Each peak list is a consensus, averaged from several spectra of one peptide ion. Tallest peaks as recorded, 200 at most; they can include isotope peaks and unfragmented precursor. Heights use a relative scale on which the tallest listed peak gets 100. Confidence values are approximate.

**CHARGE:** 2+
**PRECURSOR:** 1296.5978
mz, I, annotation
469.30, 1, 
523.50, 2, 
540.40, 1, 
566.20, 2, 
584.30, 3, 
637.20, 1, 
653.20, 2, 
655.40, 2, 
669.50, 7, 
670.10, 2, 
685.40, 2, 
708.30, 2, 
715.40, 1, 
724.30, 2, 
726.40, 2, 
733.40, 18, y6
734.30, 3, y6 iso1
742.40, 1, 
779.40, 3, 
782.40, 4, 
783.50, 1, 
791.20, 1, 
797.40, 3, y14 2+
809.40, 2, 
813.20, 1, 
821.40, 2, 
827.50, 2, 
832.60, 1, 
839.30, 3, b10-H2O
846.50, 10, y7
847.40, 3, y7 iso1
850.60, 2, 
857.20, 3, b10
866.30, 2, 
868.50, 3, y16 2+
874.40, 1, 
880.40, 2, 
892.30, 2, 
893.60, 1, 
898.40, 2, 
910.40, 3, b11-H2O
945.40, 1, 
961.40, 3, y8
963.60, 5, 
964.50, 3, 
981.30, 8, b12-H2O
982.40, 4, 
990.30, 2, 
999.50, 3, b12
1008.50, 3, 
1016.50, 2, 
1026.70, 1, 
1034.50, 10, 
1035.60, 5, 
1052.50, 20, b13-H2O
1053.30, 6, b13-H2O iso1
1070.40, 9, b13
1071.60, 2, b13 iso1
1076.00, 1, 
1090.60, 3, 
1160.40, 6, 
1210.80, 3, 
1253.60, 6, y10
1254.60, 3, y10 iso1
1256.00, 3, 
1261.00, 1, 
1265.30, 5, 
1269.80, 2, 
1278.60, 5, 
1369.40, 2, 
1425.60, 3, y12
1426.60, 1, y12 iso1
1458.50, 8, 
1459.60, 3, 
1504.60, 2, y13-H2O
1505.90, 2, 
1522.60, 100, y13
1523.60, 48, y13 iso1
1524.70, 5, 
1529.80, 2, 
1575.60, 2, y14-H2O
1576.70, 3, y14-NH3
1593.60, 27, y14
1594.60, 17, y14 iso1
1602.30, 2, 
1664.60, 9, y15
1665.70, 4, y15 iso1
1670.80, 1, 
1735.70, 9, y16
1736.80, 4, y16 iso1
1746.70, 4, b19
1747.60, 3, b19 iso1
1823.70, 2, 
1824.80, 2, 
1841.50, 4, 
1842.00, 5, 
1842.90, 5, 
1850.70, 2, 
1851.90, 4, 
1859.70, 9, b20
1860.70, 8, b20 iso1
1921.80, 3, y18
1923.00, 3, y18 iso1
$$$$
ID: ATTPAASAADAAAPGDYEDLPLSNM[Oxidation]R [99%]
Molecular formula: C108H170N30O42S
Theoretical neutral mass: 2591.1810 Da
Bonds covered: 10 of 25
Taxon: Schizosaccharomyces pombe
Order not fixed by the main ion series: A1-A8, A9-D10, G15-D16, Y17-E18, P21-R26

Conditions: The sample under study is from Schizosaccharomyces pombe. Fragmentation technique: CID. Fragment masses are of low resolution, good to about 0.5 m/z.